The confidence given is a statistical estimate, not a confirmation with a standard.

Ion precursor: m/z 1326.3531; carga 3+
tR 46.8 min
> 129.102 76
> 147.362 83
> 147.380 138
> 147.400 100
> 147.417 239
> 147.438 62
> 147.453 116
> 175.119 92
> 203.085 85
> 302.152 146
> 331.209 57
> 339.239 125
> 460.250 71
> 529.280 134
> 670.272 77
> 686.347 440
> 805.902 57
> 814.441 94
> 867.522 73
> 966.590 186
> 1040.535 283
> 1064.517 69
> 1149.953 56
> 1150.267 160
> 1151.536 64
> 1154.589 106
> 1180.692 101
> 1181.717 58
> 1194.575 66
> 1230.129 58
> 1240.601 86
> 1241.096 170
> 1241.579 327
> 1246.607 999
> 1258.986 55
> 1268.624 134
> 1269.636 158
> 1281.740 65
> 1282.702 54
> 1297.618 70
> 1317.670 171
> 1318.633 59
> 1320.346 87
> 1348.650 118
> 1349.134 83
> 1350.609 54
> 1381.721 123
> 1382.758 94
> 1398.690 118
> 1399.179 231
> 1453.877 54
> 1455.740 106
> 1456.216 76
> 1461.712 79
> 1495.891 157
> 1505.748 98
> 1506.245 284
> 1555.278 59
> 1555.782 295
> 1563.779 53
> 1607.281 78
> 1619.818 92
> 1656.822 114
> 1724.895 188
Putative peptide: MAVLNPLKVTITTLPEN(+0.98)AEEMAEVLNNPEKPEEGVR (likely, 70%) / MAVLNPLKVTITTLPENAEEMAEVLNNPEKPEEGVR at M+1 (unlikely, 5%) / something else (unlikely, 25%)
Measured neutral mass: 3976.037 Da
Annotation under the best match: {"175.119": "y1", "203.085": "b2", "302.152": "b3", "331.209": "y3", "339.239": "int. PLK", "460.250": "y4", "529.280": "b5", "686.347": "y6", "814.441": "y7", "867.522": "b8", "966.590": "b9", "1040.535": "y9", "1154.589": "y10", "1180.692": "b11", "1240.601": "b23-NH3++", "1241.096": "b23-NH3++ isotope", "1241.579": "y22++", "1258.986": "y34+++", "1268.624": "y11", "1269.636": "y11 isotope", "1281.740": "b12", "1320.346": "precursor-H2O+++", "1348.650": "y24++", "1381.721": "y12", "1399.179": "y25++", "1495.891": "b14", "1506.245": "y27++", "1555.782": "y28++", "1619.818": "y29++", "1724.895": "y31++"}

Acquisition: Sampled organism(s): Akkermansia muciniphila ATCC BAA-835. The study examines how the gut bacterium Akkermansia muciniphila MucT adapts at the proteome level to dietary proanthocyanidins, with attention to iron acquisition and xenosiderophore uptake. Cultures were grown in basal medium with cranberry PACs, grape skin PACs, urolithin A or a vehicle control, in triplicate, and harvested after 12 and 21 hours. Sample conditions: strain: MucT (ATCC BAA-835); material: cells; medium: basal medium; treatment: vehicle control; time: 12 h. Proteolysis: trypsin. Instrument and fragmentation method: Orbitrap Exploris 480, HCD.